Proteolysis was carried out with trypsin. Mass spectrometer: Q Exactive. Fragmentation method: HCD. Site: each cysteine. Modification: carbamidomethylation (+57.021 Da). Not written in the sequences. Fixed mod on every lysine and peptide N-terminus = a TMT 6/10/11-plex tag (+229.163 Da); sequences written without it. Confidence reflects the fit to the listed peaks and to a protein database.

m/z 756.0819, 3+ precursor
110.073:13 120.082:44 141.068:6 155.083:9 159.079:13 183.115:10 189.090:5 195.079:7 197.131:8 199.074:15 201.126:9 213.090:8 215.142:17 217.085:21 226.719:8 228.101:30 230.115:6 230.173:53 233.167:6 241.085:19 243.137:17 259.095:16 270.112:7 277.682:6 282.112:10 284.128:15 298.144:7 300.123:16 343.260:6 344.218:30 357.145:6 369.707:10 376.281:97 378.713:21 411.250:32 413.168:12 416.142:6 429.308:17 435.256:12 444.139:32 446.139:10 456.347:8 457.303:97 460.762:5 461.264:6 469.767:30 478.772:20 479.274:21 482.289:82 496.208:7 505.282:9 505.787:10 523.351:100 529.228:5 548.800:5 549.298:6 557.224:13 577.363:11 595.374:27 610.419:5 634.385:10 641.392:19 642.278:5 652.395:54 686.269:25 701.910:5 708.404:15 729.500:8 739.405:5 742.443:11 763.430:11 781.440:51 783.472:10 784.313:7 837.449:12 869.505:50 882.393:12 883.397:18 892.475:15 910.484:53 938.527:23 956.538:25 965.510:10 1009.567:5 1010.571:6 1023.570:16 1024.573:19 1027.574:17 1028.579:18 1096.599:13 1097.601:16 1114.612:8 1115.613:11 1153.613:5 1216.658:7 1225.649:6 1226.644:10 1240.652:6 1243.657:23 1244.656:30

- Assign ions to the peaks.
  376.28 (y1+) | 523.35 (y2+) | 652.40 (y3+) | 781.44 (y4+) | 910.48 (y5+) | 1023.57 (y6+) | 344.22 (b1+) | 457.30 (b2+) | 641.39 (b4+) | 869.51 (b6+) | 956.54 (b7+) | 1027.57 (b8+) | 1114.61 (b9+) | 1243.66 (b10+) | 634.39 (y3-H2O+) | 763.43 (y4-H2O+) | 892.48 (y5-H2O+) | 938.53 (b7-H2O+) | 1009.57 (b8-H2O+) | 1096.60 (b9-H2O+) | 1225.65 (b10-H2O+) | 429.31 (a2+) | 141.07 (SA-H2O internal) | 159.08 (SA internal) | 183.12 (IS-H2O internal) | 189.09 (SE-CO internal) | 199.07 (SE-H2O internal) | 201.13 (IS internal) | 215.14 (EI-CO internal) | 217.09 (SE internal) | 241.09 (EE-H2O internal) | 243.14 (EI internal) | 259.10 (EE internal) | 282.11 (PSD-H2O internal) | 300.12 (PSD internal) | 120.08 (F immonium) | 230.17 (whole tag) | 1010.57 (b8-H2O+ isotope) | 1024.57 (y6+ isotope) | 1028.58 (b8+ isotope) | 1097.60 (b9-H2O+ isotope) | 1115.61 (b9+ isotope) | 1244.66 (b10+ isotope)

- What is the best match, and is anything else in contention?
  NLPSDISASEIEEEFK
Reliability: 0.99
Alternatives: none close

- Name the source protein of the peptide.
  Uncharacterized protein (AN1_LOCUS24596, A0A5S9YAR6), residues 327 to 342 (not unique: other genes encoding it, 3).

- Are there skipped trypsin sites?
  Zero.

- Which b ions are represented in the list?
  b1, b2, b4, b6, b7, b8, b9 and b10.

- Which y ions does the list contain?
  y1, y2, y3, y4, y5 and y6.